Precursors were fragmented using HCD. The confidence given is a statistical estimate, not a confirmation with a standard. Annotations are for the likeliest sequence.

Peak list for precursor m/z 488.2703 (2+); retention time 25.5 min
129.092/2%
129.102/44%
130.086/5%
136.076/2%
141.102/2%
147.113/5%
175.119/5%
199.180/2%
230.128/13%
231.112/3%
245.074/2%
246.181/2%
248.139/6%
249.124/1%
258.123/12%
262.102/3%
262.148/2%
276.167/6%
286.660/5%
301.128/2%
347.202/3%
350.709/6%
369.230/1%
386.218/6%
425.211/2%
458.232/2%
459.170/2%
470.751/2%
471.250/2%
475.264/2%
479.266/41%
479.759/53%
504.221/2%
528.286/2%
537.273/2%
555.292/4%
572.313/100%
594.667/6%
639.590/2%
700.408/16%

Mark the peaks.
175.12  y1 +R
276.17  y2 +T
347.20  y3 +A
475.26  y4 +Q
572.31  y5 +P
286.66  y5 2+
700.41  y6 +K
350.71  y6 2+
458.23  y4-NH3
555.29  y5-NH3
258.12  b2-H2O
386.22  b3-H2O
248.14  a2
479.27  prec-H2O 2+
479.76  prec-NH3 2+

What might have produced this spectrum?
QFKPQATR
How sure: 99%